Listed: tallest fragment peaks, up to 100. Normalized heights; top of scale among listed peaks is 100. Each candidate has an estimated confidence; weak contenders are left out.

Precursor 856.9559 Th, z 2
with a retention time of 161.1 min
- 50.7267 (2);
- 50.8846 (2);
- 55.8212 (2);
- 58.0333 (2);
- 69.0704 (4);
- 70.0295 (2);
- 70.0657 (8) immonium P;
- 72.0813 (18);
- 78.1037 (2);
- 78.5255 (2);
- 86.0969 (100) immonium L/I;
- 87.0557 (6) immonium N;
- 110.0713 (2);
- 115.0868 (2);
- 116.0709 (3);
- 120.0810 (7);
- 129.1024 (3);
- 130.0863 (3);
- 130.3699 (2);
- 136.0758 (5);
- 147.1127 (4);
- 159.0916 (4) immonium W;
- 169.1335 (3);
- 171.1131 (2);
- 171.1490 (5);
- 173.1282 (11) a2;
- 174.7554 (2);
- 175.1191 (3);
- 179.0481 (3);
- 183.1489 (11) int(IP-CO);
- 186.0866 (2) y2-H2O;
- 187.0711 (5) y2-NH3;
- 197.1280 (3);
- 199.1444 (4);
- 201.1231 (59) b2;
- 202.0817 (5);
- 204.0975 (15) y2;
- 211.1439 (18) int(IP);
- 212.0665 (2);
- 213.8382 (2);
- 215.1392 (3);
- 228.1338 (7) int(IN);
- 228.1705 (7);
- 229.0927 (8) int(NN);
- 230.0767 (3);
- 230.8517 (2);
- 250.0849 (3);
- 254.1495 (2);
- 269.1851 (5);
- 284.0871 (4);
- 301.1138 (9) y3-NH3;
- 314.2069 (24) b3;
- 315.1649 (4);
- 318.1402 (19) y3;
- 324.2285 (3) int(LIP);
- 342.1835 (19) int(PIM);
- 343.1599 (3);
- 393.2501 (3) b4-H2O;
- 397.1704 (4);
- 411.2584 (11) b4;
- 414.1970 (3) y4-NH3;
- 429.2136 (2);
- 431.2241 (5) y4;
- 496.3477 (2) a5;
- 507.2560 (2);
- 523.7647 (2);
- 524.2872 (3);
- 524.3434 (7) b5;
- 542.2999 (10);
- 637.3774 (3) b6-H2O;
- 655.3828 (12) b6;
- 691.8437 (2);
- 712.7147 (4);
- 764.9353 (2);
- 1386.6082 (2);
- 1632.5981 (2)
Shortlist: {"SLIPIMPWGSSIINNA": "near certain, 99%"}
Elemental formula: C78H125N19O22S; Monoisotopic mass: 1711.8967 Da; Share of listed intensity explained: 69%; Source protein: Glucose and ribitol dehydrogenase (CNAG_00984, J9VLN0); Location: 182-197; Specificity: one end was not made by the enzyme; Stretches of unproven order: S1-L2, P7-I12, N15-A16

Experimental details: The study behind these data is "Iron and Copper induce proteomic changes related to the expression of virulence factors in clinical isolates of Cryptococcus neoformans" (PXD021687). Taxonomy: Cryptococcus neoformans VNI. Experimental condition: strain: clinical isolate 2807 (VNI); material: cytoplasmic protein extract of yeast cells; medium: minimal medium. Proteins were proteolysed with trypsin. The instrument in this experiment was Q Exactive HF.